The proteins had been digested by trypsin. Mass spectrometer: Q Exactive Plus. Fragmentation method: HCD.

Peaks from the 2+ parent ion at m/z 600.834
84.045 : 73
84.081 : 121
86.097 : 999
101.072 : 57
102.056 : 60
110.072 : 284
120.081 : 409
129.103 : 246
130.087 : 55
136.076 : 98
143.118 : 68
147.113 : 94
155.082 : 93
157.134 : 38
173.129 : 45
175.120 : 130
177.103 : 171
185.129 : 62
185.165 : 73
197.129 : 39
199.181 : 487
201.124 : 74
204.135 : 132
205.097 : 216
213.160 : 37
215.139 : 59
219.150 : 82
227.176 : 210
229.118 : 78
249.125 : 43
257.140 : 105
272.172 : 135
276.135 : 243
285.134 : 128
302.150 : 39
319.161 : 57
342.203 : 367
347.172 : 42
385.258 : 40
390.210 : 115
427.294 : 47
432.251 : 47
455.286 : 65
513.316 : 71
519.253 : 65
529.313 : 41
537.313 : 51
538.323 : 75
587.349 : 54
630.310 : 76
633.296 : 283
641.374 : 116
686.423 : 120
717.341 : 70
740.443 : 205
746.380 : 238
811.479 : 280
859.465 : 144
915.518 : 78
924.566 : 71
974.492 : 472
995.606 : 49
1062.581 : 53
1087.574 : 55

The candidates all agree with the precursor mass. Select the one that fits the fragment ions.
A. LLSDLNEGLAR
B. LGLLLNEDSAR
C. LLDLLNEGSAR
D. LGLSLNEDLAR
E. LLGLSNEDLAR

Best fit: C
Matched b and y ions stand at 4 for A, 2 for B, 11 for C, 3 for D and 5 for E.

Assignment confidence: 0.99
Peak identities: 84.045 is imm E-H2O, 86.097 is imm L/I, 102.056 is imm E, 175.120 is y1, 199.181 is a2, 201.124 is int. LD-CO, 227.176 is b2, 229.118 is int. LD, 342.203 is b3, 390.210 is y4, 427.294 is a4, 455.286 is b4, 519.253 is y5, 633.296 is y6, 746.380 is y7, 859.465 is y8, 974.492 is y9, 1087.574 is y10